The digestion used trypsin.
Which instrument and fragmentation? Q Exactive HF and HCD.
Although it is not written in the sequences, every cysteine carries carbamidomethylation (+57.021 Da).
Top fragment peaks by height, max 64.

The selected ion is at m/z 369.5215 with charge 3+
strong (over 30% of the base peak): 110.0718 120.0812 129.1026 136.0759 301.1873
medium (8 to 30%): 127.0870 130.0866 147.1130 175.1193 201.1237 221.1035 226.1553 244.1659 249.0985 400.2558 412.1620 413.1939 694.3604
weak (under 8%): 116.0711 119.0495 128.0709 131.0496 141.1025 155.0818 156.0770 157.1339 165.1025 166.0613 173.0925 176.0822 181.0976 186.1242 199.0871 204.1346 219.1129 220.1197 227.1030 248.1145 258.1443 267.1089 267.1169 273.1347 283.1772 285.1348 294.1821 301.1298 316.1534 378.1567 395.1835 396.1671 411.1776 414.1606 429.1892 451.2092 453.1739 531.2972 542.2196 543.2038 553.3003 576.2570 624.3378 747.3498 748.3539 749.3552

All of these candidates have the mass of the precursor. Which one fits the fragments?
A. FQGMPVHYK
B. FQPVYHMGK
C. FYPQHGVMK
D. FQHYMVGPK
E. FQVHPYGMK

Answer: D
Matching b and y ions: 1 for A, 2 for B, 1 for C, 8 for D and 1 for E.

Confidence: firm, 99%
Fragment assignments:
147.1130 → y1
244.1659 → y2
301.1873 → y3
400.2558 → y4
531.2972 → y5
694.3604 → y6
413.1939 → b3
576.2570 → b4
129.1026 → y1-H2O
130.0866 → y1-NH3
226.1553 → y2-H2O
283.1772 → y3-H2O
395.1835 → b3-H2O
396.1671 → b3-NH3
127.0870 → internal GP-CO
155.0818 → internal GP
273.1347 → internal HY-CO
301.1298 → internal HY
429.1892 → internal QHY
110.0718 → Imm-H
120.0812 → Imm-F
136.0759 → Imm-Y